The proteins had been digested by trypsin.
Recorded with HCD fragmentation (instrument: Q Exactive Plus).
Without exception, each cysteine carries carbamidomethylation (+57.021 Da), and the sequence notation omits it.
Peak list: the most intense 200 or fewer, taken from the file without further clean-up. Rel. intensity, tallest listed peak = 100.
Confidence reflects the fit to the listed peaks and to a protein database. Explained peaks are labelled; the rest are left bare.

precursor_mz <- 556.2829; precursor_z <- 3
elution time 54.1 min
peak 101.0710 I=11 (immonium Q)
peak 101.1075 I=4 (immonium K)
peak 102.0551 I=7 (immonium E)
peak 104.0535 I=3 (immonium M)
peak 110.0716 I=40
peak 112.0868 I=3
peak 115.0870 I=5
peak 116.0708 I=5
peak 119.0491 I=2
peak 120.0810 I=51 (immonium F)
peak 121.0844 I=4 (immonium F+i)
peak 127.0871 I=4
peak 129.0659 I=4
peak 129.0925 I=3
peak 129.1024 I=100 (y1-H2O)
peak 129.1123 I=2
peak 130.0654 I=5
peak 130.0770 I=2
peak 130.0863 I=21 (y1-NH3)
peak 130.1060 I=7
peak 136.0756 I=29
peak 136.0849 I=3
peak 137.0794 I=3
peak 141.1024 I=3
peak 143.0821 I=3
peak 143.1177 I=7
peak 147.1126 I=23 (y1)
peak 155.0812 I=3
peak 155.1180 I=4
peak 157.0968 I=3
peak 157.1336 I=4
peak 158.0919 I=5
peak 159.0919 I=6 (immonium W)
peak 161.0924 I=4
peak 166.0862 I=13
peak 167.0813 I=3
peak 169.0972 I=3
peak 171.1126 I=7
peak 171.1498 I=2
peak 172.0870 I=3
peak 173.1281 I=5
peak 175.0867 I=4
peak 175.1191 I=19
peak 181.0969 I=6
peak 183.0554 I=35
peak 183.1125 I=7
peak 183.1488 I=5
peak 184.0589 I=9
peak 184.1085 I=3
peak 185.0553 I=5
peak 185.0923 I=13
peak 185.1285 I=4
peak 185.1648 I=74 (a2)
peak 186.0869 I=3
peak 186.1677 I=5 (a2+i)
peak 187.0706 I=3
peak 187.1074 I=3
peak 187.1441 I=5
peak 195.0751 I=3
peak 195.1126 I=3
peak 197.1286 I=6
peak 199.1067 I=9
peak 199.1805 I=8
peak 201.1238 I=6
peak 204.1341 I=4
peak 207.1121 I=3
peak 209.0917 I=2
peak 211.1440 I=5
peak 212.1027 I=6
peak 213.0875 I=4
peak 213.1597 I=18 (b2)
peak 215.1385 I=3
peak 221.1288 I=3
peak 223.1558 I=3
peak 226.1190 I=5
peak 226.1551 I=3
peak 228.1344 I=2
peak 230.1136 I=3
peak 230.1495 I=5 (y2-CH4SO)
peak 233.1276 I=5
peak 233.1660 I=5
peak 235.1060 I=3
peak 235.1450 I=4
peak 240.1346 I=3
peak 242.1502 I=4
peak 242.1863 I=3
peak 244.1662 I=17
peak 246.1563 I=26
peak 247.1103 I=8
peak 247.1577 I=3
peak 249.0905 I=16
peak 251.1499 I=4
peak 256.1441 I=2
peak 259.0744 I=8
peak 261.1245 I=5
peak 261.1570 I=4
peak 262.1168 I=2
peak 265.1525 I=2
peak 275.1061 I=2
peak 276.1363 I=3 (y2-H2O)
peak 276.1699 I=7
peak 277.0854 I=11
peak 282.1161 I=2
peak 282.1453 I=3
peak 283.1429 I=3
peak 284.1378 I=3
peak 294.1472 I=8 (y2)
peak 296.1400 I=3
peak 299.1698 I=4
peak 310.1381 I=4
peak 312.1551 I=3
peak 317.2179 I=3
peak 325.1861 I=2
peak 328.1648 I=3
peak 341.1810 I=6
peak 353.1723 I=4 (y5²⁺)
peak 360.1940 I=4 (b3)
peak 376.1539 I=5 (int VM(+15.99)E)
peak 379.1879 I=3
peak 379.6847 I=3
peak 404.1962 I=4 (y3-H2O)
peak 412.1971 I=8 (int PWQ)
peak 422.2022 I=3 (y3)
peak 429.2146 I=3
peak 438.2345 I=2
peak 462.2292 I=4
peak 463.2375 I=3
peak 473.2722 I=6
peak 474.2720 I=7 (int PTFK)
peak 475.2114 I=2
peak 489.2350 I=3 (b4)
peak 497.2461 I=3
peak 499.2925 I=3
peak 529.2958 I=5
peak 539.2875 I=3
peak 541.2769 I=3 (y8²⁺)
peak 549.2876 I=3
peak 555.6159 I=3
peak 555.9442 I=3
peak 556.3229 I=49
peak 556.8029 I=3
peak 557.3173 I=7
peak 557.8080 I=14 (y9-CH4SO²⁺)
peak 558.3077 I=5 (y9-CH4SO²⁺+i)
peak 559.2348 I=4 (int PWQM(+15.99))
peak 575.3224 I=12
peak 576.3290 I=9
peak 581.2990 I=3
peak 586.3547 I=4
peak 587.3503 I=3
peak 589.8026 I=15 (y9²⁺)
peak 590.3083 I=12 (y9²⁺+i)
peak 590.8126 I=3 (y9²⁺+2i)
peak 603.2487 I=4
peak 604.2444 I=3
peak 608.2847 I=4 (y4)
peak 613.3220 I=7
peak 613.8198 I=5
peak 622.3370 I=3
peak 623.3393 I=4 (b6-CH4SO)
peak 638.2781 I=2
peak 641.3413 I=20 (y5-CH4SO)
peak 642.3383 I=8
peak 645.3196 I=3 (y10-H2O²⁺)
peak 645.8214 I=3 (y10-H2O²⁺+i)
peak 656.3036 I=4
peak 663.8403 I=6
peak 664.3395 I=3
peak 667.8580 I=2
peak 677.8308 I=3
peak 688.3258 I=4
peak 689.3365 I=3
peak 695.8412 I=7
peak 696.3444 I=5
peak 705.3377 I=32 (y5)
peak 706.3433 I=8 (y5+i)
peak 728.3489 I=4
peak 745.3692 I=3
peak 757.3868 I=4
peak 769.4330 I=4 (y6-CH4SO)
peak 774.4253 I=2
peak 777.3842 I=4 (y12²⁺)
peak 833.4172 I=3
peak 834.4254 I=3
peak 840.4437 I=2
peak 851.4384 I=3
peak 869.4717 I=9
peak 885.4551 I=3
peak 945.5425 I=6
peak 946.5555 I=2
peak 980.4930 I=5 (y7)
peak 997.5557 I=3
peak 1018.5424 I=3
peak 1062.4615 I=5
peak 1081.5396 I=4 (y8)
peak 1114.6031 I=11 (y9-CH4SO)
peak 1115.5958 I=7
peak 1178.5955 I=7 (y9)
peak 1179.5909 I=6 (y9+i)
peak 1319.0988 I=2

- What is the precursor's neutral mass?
  1665.827 Da, calculated as (m/z − 1.00728) × 3.

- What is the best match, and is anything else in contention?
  {"LVM(+15.99)EPTFKPWQM(+15.99)K": "firm, 99%"}

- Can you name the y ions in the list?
  y1, y2, y3, y4, y5, y7, y8, y9 and y12.

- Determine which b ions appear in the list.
  b2, b3 and b4.

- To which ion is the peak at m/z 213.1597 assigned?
  At m/z 213.1597 the ion is b2, which denotes the first 2 residues (LV), charge 1+.